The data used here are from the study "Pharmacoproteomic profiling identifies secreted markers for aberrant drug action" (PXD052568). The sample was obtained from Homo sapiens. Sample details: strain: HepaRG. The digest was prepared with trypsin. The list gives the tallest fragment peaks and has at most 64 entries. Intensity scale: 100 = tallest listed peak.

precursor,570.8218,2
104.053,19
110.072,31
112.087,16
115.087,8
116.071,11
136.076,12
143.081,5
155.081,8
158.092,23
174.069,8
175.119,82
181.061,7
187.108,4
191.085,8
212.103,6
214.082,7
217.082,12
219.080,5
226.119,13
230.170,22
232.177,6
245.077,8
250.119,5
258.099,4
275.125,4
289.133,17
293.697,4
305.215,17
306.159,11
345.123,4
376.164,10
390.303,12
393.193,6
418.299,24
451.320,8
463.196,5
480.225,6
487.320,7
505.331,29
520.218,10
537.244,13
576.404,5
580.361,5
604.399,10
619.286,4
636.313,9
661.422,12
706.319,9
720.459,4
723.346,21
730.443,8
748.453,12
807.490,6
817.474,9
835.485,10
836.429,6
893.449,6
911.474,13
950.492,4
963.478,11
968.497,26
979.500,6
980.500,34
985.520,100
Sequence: (+304.21)-LSVGSSMR
P(correct): 99%
Elemental formula: C41[13C]7H86N12[15N]2O15S
Calculated mass: 1139.6293 Da
Precursor mass error: -0.3 ppm
Share of listed intensity explained: 52%
Bond coverage: 7 of 7
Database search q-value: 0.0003
From protein: Large neutral amino acids transporter small subunit 4 (SLC43A2, Q8N370)
Residues: 273-280
Species: Homo sapiens
Stretches of unproven order: none
Fragment assignments: Imm-M = 104.05, Imm-R-NH3 = 112.09, y1-NH3 = 158.09, y1 = 175.12, internal SV = 187.11, internal SM-CO = 191.09, internal SM = 219.08, y2-NH3 = 289.13, cleaved tag = 305.22, y2 = 306.16, y3-NH3 = 376.16, a1 = 390.30, y3 = 393.19, b1 = 418.30, y4-NH3 = 463.20, y4 = 480.23, b2-H2O = 487.32, b2 = 505.33, y5-NH3 = 520.22, y5 = 537.24, a3 = 576.40, b3 = 604.40, y6-NH3 = 619.29, y6 = 636.31, b4 = 661.42, y7-NH3 = 706.32, a5 = 720.46, y7 = 723.35, b5-H2O = 730.44, b5 = 748.45, a6 = 807.49, b6-H2O = 817.47, b6 = 835.49